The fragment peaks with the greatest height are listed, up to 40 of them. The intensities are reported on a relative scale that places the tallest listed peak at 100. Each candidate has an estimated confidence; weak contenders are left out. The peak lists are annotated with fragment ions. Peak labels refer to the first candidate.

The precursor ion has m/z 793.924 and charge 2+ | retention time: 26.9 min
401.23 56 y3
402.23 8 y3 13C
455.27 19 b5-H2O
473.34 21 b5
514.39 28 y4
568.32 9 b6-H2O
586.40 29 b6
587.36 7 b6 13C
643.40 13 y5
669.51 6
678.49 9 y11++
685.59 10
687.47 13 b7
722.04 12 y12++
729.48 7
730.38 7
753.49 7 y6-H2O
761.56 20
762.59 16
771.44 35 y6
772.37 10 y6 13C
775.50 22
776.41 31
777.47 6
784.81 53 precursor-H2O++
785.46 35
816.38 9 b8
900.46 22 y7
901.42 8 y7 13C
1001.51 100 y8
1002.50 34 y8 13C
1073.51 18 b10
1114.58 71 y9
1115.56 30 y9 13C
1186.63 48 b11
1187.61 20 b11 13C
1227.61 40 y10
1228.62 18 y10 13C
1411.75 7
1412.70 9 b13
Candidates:
1) GSSKLITEQELPER: very strong
Matched intensity: 82% | Bond coverage: 11 of 13 | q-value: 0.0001

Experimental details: Sample details: run type: standard; material: synthetic tryptic peptide pool. Instrument = Orbitrap Fusion ETD; fragmentation = CID. The fragment scans are low resolution (about ±0.5 m/z). These are synthetic peptides, not a digest.